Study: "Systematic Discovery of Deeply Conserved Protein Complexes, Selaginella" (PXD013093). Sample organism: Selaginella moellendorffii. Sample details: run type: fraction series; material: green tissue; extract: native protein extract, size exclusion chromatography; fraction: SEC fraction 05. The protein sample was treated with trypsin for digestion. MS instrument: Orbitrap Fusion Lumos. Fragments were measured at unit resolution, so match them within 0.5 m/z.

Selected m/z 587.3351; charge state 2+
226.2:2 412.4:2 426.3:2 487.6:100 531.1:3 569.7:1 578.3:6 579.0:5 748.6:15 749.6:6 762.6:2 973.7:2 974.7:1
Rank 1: ISPQPPAAPPAK (0.90)
Modifications: none | Theoretical neutral mass: 1172.6554 Da | Error: +0.2 ppm | Intensity explained: 94% | Backbone bonds with an ion: 4 of 11 | Organism: Selaginella moellendorffii | Neutral mass: 1172.656 Da
Annotated peaks: 487.6: y10^2+; 748.6: y8; 578.3: p-H2O^2+; 749.6: y8 13C; 531.1: y11^2+; 426.3: b4; 973.7: y10; 762.6: b8; 412.4: y4; 974.7: y10 13C